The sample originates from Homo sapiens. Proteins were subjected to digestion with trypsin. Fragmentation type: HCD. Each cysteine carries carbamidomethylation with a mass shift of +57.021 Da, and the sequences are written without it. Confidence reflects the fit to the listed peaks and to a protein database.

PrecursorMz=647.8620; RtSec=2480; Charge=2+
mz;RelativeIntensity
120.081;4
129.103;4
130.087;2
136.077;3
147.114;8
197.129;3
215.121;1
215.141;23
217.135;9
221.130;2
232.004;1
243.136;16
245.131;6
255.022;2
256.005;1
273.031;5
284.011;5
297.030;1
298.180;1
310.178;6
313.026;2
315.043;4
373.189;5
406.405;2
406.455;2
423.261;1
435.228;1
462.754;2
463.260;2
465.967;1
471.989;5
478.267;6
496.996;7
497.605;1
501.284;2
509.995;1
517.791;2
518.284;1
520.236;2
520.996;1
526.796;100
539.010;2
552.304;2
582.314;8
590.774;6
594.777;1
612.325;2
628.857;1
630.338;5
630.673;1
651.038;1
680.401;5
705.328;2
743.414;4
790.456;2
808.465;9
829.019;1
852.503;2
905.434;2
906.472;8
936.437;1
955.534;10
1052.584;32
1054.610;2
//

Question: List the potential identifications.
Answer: {"LEPFQKELYK": "very strong, 99%"}

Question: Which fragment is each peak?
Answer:
526.796 → y8²⁺
1052.584 → y8
215.141 → a2
243.136 → b2
955.534 → y7
808.465 → y6
217.135 → internal PF-CO
147.114 → y1
582.314 → y9-H2O²⁺
310.178 → y2
245.131 → internal PF
478.267 → y7²⁺
680.401 → y5
373.189 → internal PFQ
129.103 → y1-H2O
743.414 → b6
120.081 → immonium F
136.077 → immonium Y
517.791 → y8-H2O²⁺
130.087 → y1-NH3
501.284 → internal PFQK
552.304 → y4
790.456 → y6-H2O
518.284 → y8-NH3²⁺
423.261 → y3

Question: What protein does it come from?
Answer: Zinc finger protein 483 (ZNF483, Q8TF39), residues 187 to 196.

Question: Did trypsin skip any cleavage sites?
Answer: 1, located after K6.

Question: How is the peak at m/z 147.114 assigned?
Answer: The ion y1 accounts for m/z 147.114: the last residue (K), charge 1+.

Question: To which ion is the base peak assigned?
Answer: Peak at m/z 526.796, assigned y8²⁺: the last 8 residues (PFQKELYK), charge 2+.